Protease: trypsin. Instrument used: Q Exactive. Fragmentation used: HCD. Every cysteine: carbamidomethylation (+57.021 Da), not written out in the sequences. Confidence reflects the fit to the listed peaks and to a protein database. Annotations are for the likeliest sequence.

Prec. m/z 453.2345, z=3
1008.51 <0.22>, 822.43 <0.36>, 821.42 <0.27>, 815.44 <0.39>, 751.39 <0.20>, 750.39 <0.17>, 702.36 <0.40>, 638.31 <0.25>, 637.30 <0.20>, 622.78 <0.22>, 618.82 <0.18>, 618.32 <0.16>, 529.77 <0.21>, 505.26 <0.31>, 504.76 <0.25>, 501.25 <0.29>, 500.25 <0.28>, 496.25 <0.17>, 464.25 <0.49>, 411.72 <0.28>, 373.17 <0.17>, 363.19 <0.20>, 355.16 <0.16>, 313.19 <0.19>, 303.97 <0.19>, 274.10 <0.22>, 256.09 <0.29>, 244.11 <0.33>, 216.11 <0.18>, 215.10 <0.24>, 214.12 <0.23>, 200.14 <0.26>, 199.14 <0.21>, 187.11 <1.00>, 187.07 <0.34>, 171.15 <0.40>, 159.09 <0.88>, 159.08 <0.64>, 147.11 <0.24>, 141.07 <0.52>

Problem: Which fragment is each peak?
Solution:
- y(1)+, 147.11
- y(4)+, 464.25
- y(6)+, 702.36
- y(7)+, 815.44
- y(9)++, 529.77
- b(2)+, 187.07
- b(9)++, 496.25
- y(2)-NH3+, 187.11
- a(2)+, 159.08
- imm W, 159.09

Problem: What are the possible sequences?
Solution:
1. GELGWLTHPYGK, probability 99%
Another precursor seems to contribute: GTDVVVNLWALHHSEK (4+, m/z 451.99): b(3)+ 274.10, y(3)+ 363.19, b(4)+ 373.17, y(4)+ 500.25, y(5)+ 637.30, y(6)+ 750.39, y(7)+ 821.42